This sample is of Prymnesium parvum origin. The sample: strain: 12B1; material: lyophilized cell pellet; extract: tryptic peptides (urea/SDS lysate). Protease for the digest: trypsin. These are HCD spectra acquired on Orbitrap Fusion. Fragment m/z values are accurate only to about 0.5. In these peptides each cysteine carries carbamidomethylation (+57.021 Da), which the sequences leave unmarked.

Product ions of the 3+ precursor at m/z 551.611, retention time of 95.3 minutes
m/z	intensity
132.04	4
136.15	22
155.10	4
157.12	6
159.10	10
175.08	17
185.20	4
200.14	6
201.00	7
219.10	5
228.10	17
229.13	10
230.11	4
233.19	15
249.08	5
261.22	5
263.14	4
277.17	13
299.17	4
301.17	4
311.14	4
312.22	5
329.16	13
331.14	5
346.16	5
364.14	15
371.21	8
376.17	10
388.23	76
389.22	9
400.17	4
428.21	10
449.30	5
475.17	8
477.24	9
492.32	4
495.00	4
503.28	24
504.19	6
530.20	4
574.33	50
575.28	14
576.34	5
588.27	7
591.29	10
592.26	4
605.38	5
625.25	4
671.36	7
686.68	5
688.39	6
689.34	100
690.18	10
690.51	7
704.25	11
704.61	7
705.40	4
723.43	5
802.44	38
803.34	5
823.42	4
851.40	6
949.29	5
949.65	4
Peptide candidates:
1. VQAEYLFIDADGGVR, 99%
PTMs: none
Cleavages seen: 12 of 14
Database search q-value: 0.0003
Protein: Glutamine synthetase (AB1Y20_018970, A0AB34JR10)
Protein positions: 52-66
Taxon: Prymnesium parvum
Precursor neutral mass: 1651.811 Da
Residues whose order the peaks leave open: V1-Q2, G13-V14
Assigned peaks: 136.15 = imm. Y, 157.12 = y1-H2O, 175.08 = y1, 200.14 = a2, 228.10 = b2, 299.17 = b3, 331.14 = y3, 371.21 = y4-NH3, 388.23 = y4, 389.22 = y4 isotope, 428.21 = b4, 475.17 = y9++, 503.28 = y5, 504.19 = y5 isotope, 574.33 = y6, 575.28 = y6 isotope, 591.29 = b5, 592.26 = b5 isotope, 671.36 = y7-H2O, 689.34 = y7, 690.18 = y7 isotope, 704.25 = b6 or y13-H2O++, 802.44 = y8, 803.34 = y8 isotope, 851.40 = b7